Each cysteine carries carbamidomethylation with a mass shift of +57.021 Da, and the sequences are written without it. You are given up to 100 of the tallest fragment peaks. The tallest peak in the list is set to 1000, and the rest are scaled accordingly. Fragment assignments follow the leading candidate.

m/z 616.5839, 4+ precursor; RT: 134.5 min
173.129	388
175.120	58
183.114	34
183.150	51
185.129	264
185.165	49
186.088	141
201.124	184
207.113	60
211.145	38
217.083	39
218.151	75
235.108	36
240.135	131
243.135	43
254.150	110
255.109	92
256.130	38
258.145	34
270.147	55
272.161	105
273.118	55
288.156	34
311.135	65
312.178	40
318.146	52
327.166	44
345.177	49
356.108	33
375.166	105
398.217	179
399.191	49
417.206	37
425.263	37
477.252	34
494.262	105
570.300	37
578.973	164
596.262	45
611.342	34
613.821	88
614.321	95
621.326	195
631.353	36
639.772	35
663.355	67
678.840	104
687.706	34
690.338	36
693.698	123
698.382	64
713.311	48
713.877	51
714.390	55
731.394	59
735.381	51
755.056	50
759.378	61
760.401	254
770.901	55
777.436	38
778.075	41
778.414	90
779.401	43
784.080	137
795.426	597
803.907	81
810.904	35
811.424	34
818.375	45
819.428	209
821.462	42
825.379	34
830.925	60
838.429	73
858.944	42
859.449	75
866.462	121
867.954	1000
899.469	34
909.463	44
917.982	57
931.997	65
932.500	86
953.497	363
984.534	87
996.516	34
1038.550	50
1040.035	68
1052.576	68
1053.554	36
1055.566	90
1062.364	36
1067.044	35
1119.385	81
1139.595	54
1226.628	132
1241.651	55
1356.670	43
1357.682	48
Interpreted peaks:
218.151,y2+
821.462,y7+
984.534,y8+
1055.566,y9+
1241.651,y10+
621.326,y10++
1356.670,y11+
678.840,y11++
735.381,y12++
770.901,y13++
819.428,y14++
867.954,y15++
578.973,y15+++
931.997,y16++
996.516,y17++
1040.035,y18++
693.698,y18+++
731.394,y19+++
760.401,y20+++
784.080,y21+++
185.129,b2+
272.161,b3+
201.124,y2-NH3+
1038.550,y9-NH3+
858.944,y15-H2O++
859.449,y15-NH3++
254.150,b3-H2O+
186.088,AN internal
207.113,AY-CO internal
217.083,SE internal
235.108,AY internal
240.135,EK-H2O internal
258.145,EK internal
270.147,SLS-H2O internal
288.156,SLS internal
327.166,SEK-H2O internal
345.177,SEK internal
494.262,PPAID internal
932.500,y16++ iso1
1357.682,y11+ iso1
Rank 1: LASLSEKPPAIDWAYYRANVAK 99%
PTMs: none | Formula: C114H175N29O32 | Mass error: +4.3 ppm | Matched intensity: 50% | Source protein: ATP synthase peripheral stalk subunit d, mitochondrial (Atp5pd, Q9DCX2) | Taxon: Mus musculus | Order taken from the database: Y16-V20, A21-K22

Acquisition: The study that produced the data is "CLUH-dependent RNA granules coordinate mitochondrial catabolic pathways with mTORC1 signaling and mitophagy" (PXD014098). Source species: Mus musculus. Digestion of the proteins employed trypsin. Run on Q Exactive, fragmented with HCD.